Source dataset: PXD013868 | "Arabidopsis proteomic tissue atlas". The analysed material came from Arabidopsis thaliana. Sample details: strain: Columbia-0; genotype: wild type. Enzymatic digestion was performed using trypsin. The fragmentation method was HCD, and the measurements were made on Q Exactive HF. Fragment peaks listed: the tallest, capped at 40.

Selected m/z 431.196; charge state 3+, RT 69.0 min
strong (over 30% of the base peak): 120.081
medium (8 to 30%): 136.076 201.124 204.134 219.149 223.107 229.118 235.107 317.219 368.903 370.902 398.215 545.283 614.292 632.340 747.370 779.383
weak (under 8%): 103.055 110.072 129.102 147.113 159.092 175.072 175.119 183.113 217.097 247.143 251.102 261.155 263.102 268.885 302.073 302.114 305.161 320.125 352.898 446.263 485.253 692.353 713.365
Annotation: y1 = 147.113 | y2 = 261.155 | y3 = 398.215 | y4 = 545.283 | y5 = 692.353 | y6 = 779.383 | b2 = 263.102 | y1-H2O = 129.102 | a2 = 235.107 | internal SY-CO = 223.107 | internal SY = 251.102 | H immonium = 110.072 | F immonium = 120.081 | Y immonium = 136.076
Leading candidate: FDSYSFFHNK
Conf.: very high, 99%
PTMs: none; Molecular formula: C62H78N14O17; Calculated monoisotopic mass: 1290.5669 Da; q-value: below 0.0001; Precursor neutral mass: 1290.566 Da; Order not fixed by the main ion series: F1-D2, S3-Y4
Probable co-eluting peptide: IDWELGK (2+), giving y2 = 204.134 | b2 = 229.118 | y3 = 317.219 | y4 = 446.263 | y5 = 632.340 | y6 = 747.370